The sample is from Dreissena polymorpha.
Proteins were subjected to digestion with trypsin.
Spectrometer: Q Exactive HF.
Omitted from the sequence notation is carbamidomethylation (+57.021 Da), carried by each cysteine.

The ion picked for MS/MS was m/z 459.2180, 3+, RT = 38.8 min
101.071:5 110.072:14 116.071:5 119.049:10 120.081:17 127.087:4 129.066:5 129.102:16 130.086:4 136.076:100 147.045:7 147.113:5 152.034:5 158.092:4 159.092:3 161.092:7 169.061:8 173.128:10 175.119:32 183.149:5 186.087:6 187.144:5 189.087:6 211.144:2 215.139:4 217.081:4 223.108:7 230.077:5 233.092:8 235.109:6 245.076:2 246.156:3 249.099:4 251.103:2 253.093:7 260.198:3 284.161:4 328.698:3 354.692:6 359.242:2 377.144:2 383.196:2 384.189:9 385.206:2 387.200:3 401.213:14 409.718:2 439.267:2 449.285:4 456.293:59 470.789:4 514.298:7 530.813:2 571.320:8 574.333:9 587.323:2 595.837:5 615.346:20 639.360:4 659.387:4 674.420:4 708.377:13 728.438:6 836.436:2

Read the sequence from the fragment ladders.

Precursor m/z 459.2180 at 3+ works out to 1374.632 Da neutral mass.

From a start of water plus a proton (19.018), the y ions read from the C-terminal end:
y1 175.119: +156.101 = R
y2 246.156: +71.037 = A
y3 359.242: +113.086 = L/I
y4 456.293: +97.051 = P
y5 571.320: +115.027 = D
y6 708.377: +137.057 = H
y7 836.436: +128.059 = Q
Subtracting the last y ion from MH+: 539.20 = a stretch of undetermined residues

Combined: [539.20 Da]QHDPLAR. These steps give only the mass of each gap. L is written for L/I.

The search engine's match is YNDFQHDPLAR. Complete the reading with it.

539.20 Da is YNDF, whose residues add up to 539.202.
Its calculated mass is 1374.632 Da, and the precursor gives 1374.632.

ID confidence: 99%
Fragment ions:
immonium Y	136.076
y4	456.293
y1	175.119
immonium F	120.081
immonium H	110.072
y6	708.377
y5	571.320
internal HD	253.093
y6^2	354.692
internal ND	230.077
immonium Q	101.071
internal PL-CO	183.149
y1-NH3	158.092
y2	246.156
internal NDF	377.144
internal PL	211.144
y7	836.436
y7-H2O^2	409.718
y4-NH3	439.267
y3	359.242